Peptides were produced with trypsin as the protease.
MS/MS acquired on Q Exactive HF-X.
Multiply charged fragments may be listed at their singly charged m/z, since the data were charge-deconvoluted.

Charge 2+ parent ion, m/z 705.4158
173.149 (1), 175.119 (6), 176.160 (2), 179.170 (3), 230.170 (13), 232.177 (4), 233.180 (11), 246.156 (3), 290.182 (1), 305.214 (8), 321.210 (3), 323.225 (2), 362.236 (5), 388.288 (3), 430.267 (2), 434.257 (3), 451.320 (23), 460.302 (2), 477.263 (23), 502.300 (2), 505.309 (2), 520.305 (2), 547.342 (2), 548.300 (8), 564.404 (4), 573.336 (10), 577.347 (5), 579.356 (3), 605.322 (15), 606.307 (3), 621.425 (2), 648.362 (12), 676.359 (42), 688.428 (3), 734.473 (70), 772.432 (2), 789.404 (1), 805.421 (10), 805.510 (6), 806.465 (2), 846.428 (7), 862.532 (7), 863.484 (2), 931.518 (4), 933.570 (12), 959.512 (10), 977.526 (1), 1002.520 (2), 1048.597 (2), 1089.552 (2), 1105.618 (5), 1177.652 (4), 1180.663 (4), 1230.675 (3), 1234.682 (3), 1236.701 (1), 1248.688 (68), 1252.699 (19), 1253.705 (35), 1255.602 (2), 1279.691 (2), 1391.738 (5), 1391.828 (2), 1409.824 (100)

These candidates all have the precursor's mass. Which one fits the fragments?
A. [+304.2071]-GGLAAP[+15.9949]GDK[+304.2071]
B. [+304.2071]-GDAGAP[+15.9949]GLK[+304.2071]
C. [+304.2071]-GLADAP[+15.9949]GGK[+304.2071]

Answer: B
Matched b and y ions: 4 for A, 16 for B and 4 for C.

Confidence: 90%
Assignments: 451.320 = y1, 564.404 = y2, 621.425 = y3, 734.473 = y4, 805.510 = y5, 862.532 = y6, 933.570 = y7, 1048.597 = y8, 362.236 = b1, 477.263 = b2, 548.300 = b3, 605.322 = b4, 676.359 = b5, 789.404 = b6, 846.428 = b7, 959.512 = b8, 520.305 = a3, 648.362 = a5, 931.518 = a8, 1409.824 = prec, 305.214 = intact tag